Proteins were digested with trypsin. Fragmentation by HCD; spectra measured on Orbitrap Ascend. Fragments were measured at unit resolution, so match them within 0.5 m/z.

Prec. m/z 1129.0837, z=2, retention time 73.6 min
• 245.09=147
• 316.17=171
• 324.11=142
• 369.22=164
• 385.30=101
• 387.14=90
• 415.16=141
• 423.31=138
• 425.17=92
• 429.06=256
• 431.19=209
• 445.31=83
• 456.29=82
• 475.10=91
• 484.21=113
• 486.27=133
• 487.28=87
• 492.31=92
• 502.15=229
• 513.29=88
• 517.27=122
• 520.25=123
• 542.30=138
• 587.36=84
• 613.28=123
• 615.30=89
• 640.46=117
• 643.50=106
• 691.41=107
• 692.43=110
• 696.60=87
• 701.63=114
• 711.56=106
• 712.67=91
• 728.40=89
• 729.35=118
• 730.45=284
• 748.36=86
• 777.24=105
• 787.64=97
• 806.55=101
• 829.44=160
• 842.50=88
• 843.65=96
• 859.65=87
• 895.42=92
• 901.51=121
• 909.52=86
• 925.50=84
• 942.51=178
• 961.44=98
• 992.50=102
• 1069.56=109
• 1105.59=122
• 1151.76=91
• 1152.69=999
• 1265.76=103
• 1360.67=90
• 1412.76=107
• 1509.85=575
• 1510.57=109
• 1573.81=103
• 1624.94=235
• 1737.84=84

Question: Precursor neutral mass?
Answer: 2256.153 Da, which is the difference m/z − 1.00728 multiplied by 2.

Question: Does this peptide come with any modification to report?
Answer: Yes. Mods: a heavy SILAC label on K20.

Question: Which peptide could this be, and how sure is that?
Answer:
#1 EGFDALDPFIPILVSNYNPK[Label:13C(6)15N(2)]: very strong, 98%

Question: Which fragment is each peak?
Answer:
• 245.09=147 n/a
• 316.17=171 b3-H2O
• 324.11=142 n/a
• 369.22=164 n/a
• 385.30=101 n/a
• 387.14=90 n/a
• 415.16=141 n/a
• 423.31=138 n/a
• 425.17=92 n/a
• 429.06=256 n/a
• 431.19=209 b4-H2O
• 445.31=83 n/a
• 456.29=82 n/a
• 475.10=91 n/a
• 484.21=113 n/a
• 486.27=133 n/a
• 487.28=87 n/a
• 492.31=92 a5
• 502.15=229 b5-H2O
• 513.29=88 n/a
• 517.27=122 n/a
• 520.25=123 b5
• 542.30=138 n/a
• 587.36=84 n/a
• 613.28=123 n/a
• 615.30=89 b6-H2O
• 640.46=117 n/a
• 643.50=106 y5
• 691.41=107 n/a
• 692.43=110 n/a
• 696.60=87 n/a
• 701.63=114 n/a
• 711.56=106 n/a
• 712.67=91 n/a
• 728.40=89 n/a
• 729.35=118 n/a
• 730.45=284 y6
• 748.36=86 b7
• 777.24=105 n/a
• 787.64=97 n/a
• 806.55=101 n/a
• 829.44=160 y7
• 842.50=88 n/a
• 843.65=96 n/a
• 859.65=87 n/a
• 895.42=92 n/a
• 901.51=121 n/a
• 909.52=86 n/a
• 925.50=84 y8-NH3
• 942.51=178 y8
• 961.44=98 n/a
• 992.50=102 b9
• 1069.56=109 n/a
• 1105.59=122 b10
• 1151.76=91 n/a
• 1152.69=999 y10
• 1265.76=103 y11
• 1360.67=90 n/a
• 1412.76=107 y12
• 1509.85=575 y13
• 1510.57=109 n/a
• 1573.81=103 n/a
• 1624.94=235 y14
• 1737.84=84 n/a

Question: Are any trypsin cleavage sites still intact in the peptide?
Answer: Count: 0.

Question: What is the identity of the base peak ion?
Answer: Peak at m/z 1152.69, assigned y10: the last 10 residues (PILVSNYNPK), charge 1+.